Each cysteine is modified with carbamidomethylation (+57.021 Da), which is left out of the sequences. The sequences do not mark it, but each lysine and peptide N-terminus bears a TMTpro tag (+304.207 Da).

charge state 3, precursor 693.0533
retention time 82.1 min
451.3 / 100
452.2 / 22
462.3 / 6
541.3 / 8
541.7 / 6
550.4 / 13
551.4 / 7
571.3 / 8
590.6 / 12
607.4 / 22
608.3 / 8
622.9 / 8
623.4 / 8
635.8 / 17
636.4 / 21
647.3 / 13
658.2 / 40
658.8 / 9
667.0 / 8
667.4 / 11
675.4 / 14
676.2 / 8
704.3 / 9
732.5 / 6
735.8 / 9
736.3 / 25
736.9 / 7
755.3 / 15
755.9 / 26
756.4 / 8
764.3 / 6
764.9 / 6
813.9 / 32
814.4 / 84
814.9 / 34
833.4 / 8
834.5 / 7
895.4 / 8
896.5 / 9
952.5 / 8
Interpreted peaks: 451.3 [y1], 550.4 [y2], 607.4 [y3], 814.9 [y12(2+)], 571.3 [b8(2+)], 736.3 [b11(2+)], 764.3 [b12(2+)], 814.4 [b13(2+)], 635.8 [b9(2+) or y9(2+)], 452.2 [y1 M+1], 608.3 [y3 M+1]
Proposed peptide: GSPYVADFELSGVK
How sure: highly likely, 90%
Could also be: nothing close
Modifications: only the fixed ones
Calculated mass: 2076.1389 Da
Error: -0.4 ppm
Share of listed intensity explained: 50%
Backbone bonds with an ion: 5 of 13
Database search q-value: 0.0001

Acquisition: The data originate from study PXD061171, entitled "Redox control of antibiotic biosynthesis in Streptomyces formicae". The sample was obtained from Streptomyces formicae. Sample conditions: material: whole-cell biomass; medium: SFM agar; time: 5 days growth. Proteolytic enzyme: trypsin. Instrument = Orbitrap Eclipse; fragmentation = CID. Fragment masses are of low resolution, good to about 0.5 m/z.